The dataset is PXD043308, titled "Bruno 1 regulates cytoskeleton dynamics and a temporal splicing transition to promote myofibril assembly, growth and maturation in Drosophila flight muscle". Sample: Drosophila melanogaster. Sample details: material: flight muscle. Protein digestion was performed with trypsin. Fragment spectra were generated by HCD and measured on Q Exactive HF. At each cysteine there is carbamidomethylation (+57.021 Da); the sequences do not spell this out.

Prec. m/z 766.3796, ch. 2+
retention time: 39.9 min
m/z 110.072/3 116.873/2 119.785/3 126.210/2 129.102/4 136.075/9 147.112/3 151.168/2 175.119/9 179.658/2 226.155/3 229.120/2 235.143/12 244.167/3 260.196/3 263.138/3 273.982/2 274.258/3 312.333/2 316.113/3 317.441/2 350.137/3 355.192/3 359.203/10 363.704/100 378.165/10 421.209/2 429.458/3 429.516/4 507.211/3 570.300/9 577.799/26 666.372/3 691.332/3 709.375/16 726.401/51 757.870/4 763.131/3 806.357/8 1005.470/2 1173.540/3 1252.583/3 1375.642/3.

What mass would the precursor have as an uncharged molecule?
The neutral mass is 1530.745 Da, from (m/z − 1.00728) × 2.

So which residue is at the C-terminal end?
R, that is, arginine.

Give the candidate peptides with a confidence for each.
YVDAELDPNRPSR
Certainty: 0.99
Could also be: none in contention

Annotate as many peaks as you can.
{"imm Y": 136.08, "y1": 175.12, "internal-LD": 229.12, "a2": 235.14, "b2": 263.14, "internal-DAE": 316.11, "y6-NH3++": 355.19, "y3": 359.20, "y6++": 363.70, "b3": 378.17, "y10++": 577.80, "b6": 691.33, "y6-NH3": 709.38, "y6": 726.40, "precursor-NH3++": 757.87, "b7": 806.36, "b10": 1173.54, "b11-H2O": 1252.58}

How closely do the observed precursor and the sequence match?
The m/z calculates to 766.3786, so the error is +1.3 ppm.

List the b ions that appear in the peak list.
b2, b3, b6, b7 and b10.

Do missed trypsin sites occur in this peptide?
No.

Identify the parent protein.
Uncharacterized protein CG45076 (CG45076, C0HK92), residues 278 to 290.